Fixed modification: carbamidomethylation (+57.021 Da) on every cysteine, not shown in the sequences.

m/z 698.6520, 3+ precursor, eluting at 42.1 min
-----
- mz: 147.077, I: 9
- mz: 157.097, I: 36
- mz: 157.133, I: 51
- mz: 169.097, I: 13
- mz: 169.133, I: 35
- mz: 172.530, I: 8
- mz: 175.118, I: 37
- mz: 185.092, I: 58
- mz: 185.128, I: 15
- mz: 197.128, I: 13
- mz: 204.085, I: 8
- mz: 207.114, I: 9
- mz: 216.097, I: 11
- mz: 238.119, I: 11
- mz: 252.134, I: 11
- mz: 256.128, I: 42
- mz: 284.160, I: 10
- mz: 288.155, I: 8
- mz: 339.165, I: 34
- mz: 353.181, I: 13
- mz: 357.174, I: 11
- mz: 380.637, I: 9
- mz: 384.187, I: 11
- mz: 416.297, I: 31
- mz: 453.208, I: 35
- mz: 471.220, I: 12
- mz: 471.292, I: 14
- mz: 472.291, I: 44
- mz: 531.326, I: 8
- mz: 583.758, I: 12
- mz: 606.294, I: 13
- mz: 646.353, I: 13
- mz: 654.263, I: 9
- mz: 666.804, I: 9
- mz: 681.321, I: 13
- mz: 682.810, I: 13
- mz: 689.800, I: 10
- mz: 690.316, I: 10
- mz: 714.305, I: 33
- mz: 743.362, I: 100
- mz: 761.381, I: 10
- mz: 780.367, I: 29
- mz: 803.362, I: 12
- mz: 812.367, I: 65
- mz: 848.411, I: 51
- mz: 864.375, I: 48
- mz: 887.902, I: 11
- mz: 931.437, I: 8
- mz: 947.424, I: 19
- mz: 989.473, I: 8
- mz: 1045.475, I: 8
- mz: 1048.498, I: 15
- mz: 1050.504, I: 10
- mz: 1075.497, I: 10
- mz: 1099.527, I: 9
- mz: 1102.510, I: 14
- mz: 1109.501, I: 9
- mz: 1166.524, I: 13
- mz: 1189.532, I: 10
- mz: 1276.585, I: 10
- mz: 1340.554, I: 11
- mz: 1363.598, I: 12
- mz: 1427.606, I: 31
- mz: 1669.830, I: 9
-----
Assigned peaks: 175.12: y1 +R, 416.30: y3 +KI, 531.33: y4 +D, 646.35: y5 +D, 761.38: y6 +D, 848.41: y7 +S, 1109.50: y10 +GGM(+15.99), 1166.52: y11 +G, 583.76: y11++, 1340.55: y13 +SS, 1427.61: y14 +S, 714.31: y14++, 812.37: y16++ +PV, 185.09: b2 +SP, 256.13: b3 +A, 357.17: b4 +T, 471.22: b5 +N, 743.36: y6-H2O, 1102.51: y11-CH4SO, 780.37: y16-CH4SO++, 803.36: y16-H2O++, 238.12: b3-H2O, 339.17: b4-H2O, 453.21: b5-H2O, 157.10: a2, 169.10: int. PA, 169.13: int. PV-CO, 197.13: int. PV, 216.10: int. TN, 284.16: int. PVS, 384.19: int. PATN
Assignment: SPATNPVSSSGGGM(+15.99)SDDDKIR [very strong]
Mods: oxidation on M14
Theoretical neutral mass: 2092.9331 Da
Mass error: +0.5 ppm
Intensity explained: 64%
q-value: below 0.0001
Species: Mus musculus

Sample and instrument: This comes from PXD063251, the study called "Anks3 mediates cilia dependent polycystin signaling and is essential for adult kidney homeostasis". In terms of species, the sample is from Mus musculus. Conditions of this sample: strain: Pkd1 flox/flox; Pax8rtTA; TetOCre; material: primary kidney cell culture; extract: anti-Anks3 immunoprecipitate, 75 kDa gel band. Proteins were proteolysed with trypsin. For these measurements the instrument was Q Exactive Plus.